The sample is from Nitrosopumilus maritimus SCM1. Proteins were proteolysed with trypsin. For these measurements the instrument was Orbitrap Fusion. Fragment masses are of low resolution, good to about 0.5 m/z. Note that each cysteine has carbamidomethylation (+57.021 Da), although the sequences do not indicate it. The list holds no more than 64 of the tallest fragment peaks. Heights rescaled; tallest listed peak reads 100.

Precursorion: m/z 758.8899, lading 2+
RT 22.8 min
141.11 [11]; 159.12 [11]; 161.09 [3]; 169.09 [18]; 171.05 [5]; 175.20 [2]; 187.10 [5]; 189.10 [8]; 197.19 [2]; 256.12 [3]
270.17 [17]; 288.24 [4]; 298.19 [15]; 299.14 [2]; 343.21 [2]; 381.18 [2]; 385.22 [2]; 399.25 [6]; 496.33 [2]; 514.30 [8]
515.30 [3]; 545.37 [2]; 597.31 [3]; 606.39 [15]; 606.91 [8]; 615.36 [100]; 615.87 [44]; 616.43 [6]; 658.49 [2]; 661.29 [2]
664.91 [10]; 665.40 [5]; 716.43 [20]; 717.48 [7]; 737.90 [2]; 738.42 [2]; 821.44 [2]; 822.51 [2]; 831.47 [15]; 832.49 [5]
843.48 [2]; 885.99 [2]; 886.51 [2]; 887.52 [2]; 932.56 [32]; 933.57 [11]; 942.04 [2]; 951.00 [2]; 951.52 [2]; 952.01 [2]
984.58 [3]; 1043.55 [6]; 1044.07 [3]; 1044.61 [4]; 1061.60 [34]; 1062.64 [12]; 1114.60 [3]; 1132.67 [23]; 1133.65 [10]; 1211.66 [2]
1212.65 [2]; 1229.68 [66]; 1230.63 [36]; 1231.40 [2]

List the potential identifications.
1. TSVPAETDTPMVLR: 0.99

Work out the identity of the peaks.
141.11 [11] ?; 159.12 [11] ?; 161.09 [3] a2; 169.09 [18] ?; 171.05 [5] b2-H2O; 175.20 [2] y1; 187.10 [5] ?; 189.10 [8] b2; 197.19 [2] ?; 256.12 [3] ?
270.17 [17] b3-H2O; 288.24 [4] ?; 298.19 [15] ?; 299.14 [2] ?; 343.21 [2] ?; 381.18 [2] ?; 385.22 [2] b4; 399.25 [6] ?; 496.33 [2] ?; 514.30 [8] ?
515.30 [3] ?; 545.37 [2] ?; 597.31 [3] ?; 606.39 [15] y11-H2O^2; 606.91 [8] ?; 615.36 [100] y5; 615.87 [44] ?; 616.43 [6] ?; 658.49 [2] a7; 661.29 [2] ?
664.91 [10] y12^2; 665.40 [5] ?; 716.43 [20] y6; 717.48 [7] y6 13C; 737.90 [2] ?; 738.42 [2] ?; 821.44 [2] ?; 822.51 [2] ?; 831.47 [15] y7; 832.49 [5] y7 13C
843.48 [2] ?; 885.99 [2] ?; 886.51 [2] ?; 887.52 [2] ?; 932.56 [32] y8; 933.57 [11] y8 13C; 942.04 [2] ?; 951.00 [2] ?; 951.52 [2] ?; 952.01 [2] ?
984.58 [3] ?; 1043.55 [6] y9-H2O; 1044.07 [3] ?; 1044.61 [4] ?; 1061.60 [34] y9; 1062.64 [12] y9 13C; 1114.60 [3] y10-H2O; 1132.67 [23] y10; 1133.65 [10] y10 13C; 1211.66 [2] ?
1212.65 [2] ?; 1229.68 [66] y11; 1230.63 [36] y11 13C; 1231.40 [2] ?

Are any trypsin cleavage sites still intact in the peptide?
There are none.

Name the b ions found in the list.
b2 and b4.

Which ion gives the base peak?
mz=615.36; ion=y5; description=the last 5 residues (PMVLR), charge 1+